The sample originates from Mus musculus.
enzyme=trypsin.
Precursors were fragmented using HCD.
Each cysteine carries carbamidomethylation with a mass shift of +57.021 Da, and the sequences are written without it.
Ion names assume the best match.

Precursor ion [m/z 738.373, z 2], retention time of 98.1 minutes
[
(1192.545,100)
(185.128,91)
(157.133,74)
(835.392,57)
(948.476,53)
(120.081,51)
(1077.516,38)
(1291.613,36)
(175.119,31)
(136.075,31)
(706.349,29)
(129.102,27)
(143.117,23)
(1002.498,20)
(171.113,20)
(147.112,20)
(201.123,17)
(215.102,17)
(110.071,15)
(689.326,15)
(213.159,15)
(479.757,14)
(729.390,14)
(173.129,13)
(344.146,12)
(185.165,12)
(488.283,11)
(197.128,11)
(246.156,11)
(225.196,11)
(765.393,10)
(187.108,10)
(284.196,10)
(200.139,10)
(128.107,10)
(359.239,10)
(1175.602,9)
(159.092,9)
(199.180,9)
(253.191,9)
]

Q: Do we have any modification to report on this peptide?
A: Yes. Modification(s): dioxidation on W8.

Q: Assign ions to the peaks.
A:
  1192.545 y9
  185.128 b2
  157.133 a2
  835.392 y6
  948.476 y7
  1077.516 y8
  1291.613 y10
  175.119 y1
  706.349 y5
  215.102 int. VD
  689.326 y5-NH3
  213.159 int. LV
  344.146 int. VDE
  185.165 int. LV-CO
  488.283 y4
  246.156 y2
  187.108 int. VD-CO
  284.196 b3
  359.239 y3
  159.092 imm. W

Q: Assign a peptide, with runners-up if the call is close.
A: ALVDELEW[+31.9898]EIAR, fairly confident

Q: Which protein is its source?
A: Protein canopy homolog 2 (Cnpy2, Q9QXT0), residues 33 to 44.